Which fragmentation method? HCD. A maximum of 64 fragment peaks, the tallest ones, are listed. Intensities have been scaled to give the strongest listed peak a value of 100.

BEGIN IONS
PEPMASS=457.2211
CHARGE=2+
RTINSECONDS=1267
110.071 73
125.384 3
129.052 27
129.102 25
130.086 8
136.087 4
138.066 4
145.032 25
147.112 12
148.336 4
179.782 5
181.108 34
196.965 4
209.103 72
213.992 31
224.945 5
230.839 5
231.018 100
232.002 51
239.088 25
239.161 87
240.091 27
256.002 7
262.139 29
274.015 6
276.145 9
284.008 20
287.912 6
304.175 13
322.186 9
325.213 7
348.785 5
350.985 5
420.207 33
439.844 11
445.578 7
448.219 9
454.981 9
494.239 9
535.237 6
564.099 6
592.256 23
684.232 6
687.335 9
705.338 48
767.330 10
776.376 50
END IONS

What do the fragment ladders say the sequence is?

Taking the precursor at m/z 457.2211 with its charge of 2+, we get a neutral mass of 912.428 Da.

y series, C-terminal end first, starting from the mass of water plus a proton (19.018):
y1 147.112: +128.094 = K
y2 262.139: +115.027 = D
y4 420.207: +158.068 = a gap (could be A + S, or G + T, in either order)
y5 535.237: +115.030 = D
y6 592.256: +57.019 = G
y7 705.338: +113.082 = L/I
y8 776.376: +71.038 = A
Mass difference, last y ion to MH+: 137.06 = H

b ladder (N-terminus first), start = proton (1.007):
b2 209.103: +208.096 = a gap (could be A + H, in either order)
b3 322.186: +113.083 = L/I
b5 494.239: +172.053 = a gap (could be D + G, in either order)
b? 767.330: +273.091 = a gap, left open
MH+ - H2O - last b ion: 128.09 = K

Partial sequence: HALGD[158.068]DK. L = Leu or Ile.

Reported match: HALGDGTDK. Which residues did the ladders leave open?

158.068 Da is GT, whose residues add up to 158.069.
Peptide mass: 912.430 Da (calculated).

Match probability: 0.99
Fragment assignments: 110.071 H immonium, 129.102 y1-H2O, 130.086 y1-NH3, 147.112 y1, 181.108 a2, 209.103 b2, 262.139 y2, 304.175 b3-H2O, 322.186 b3, 420.207 y4, 448.219 precursor-H2O^2+, 494.239 b5, 535.237 y5, 592.256 y6, 687.335 y7-H2O, 705.338 y7, 767.330 b8, 776.376 y8